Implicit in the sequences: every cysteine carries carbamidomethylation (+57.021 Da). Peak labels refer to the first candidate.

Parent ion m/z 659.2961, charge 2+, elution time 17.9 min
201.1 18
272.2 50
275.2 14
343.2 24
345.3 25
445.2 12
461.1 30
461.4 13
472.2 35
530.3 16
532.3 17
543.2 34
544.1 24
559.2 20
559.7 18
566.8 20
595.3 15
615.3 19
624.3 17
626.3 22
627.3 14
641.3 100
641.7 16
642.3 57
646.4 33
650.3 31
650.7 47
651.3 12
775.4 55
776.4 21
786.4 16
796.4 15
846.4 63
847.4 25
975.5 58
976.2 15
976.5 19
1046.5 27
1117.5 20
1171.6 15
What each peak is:
b2 201.1
b3 272.2
y3 275.2
b4 343.2
y5 461.4
b5 472.2
y6 532.3
b6 543.2
y12^2+ 559.2
y7 646.4
parent-H2O^2+ 650.7
y8 775.4
y8 M+1 776.4
b8 786.4
y9 846.4
y9 M+1 847.4
y10 975.5
y11 1046.5
y12 1117.5
b13 1171.6
First choice: AEAAEAENAGEGAK, 99%
Formula: C52H84N16O24
Backbone bonds with an ion: 10 of 13
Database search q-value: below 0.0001
Source protein: C2 domain-containing protein (AB1Y20_009104, A0AB34K182)
Residues: 653-666
Protein's organism: Prymnesium parvum
Order not shown by the fragments: A1-E2, G10-E11, G12-A13

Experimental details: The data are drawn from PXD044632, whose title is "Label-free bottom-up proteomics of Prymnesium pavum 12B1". The sample material stems from Prymnesium parvum. Sample details: strain: 12B1; material: lyophilized cell pellet; extract: tryptic peptides (urea/SDS lysate). Protease for the digest: trypsin. Peptides were fragmented with CID and the spectra were recorded on Orbitrap Fusion. Fragment masses are of low resolution, good to about 0.5 m/z.